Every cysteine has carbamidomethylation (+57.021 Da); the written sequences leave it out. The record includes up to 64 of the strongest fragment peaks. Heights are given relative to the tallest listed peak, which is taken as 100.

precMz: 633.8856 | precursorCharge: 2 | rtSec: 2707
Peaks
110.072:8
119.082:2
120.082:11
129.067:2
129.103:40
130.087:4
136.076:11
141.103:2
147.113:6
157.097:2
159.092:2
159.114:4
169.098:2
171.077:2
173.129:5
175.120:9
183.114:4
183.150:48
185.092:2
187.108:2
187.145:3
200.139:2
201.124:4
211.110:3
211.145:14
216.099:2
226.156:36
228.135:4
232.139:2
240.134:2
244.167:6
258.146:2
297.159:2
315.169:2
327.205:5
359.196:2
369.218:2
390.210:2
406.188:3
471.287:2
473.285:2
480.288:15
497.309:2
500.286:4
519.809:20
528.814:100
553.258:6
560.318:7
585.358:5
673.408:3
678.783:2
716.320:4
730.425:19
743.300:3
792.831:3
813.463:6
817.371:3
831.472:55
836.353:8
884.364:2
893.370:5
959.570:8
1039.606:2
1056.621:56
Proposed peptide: PIPKTGLSQLGR, secure
Mods: none | Elemental formula: C56H99N17O16 | Monoisotopic mass: 1265.7456 Da | Explained intensity: 72% | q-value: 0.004 | Source protein: Phosphoenolpyruvate carboxykinase, cytosolic [GTP] (PCK1, P35558) | Residues: 104-115 | Protein's organism: Homo sapiens | Peptide ends: one end was not made by the enzyme
Annotated peaks:
ion	m/z
internal LS-CO	173.129
y1	175.120
internal LS-H2O	183.114
a2	183.150
internal LS	201.124
b2	211.145
internal SQ	216.099
internal PK	226.156
y2	232.139
internal GLS-H2O	240.134
internal GLS	258.146
internal PKT	327.205
internal TGLS	359.196
y9-H2O++	471.287
y4	473.285
y9++	480.288
internal PKTGL	497.309
y10-H2O++	519.809
y10++	528.814
y5	560.318
y11++	585.358
y6	673.408
y7	730.425
y8-H2O	813.463
y8	831.472
y9	959.570
y10	1056.621

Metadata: Organism of origin: Homo sapiens. The sample was digested using trypsin. Mass spectrometer: Q Exactive. Fragmentation method: HCD.